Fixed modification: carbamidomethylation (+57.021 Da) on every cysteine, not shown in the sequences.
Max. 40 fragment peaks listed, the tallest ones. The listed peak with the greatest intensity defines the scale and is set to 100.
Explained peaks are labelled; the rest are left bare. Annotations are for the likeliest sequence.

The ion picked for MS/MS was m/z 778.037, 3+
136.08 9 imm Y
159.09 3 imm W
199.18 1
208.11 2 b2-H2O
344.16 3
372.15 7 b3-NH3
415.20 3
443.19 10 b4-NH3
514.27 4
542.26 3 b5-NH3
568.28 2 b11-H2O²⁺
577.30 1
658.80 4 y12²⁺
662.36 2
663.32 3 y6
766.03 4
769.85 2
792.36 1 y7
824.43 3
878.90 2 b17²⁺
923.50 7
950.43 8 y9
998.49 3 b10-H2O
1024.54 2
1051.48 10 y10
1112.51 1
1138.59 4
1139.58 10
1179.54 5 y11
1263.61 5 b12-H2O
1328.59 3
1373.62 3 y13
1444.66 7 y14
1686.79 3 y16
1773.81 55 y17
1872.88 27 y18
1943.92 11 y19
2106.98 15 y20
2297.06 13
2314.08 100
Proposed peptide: QPYAVSELAGHQTSAESWGTGR
Conf.: 0.99
Other contenders: n/a
Mods: none | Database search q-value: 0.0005 | Protein: Large ribosomal subunit protein uL4 (Rpl4, Q9D8E6) | Residues: 50-71 | Residues whose order the peaks leave open: Q1-P2, E7-L8, S14-A15, W18-R22

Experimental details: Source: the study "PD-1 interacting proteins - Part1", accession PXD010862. Biological source: Mus musculus. Short-term expanded CD4+ T cells were lysed in n-dodecyl-β-maltoside buffer. Affinity purification was on Strep-Tactin beads with D-biotin elution, then tryptic digestion. Analysis was on an Orbitrap Fusion Lumos using DDA HCD for the spectral library and SWATH-MS for quantification. Experimental condition: material: CD4+ effector T cells; extract: Strep-Tactin affinity purification of PD-1 complexes. Protease for the digest: trypsin. The experiment used Orbitrap Fusion Lumos as its mass spectrometer. Note that fragments of known charge are reported as if singly charged.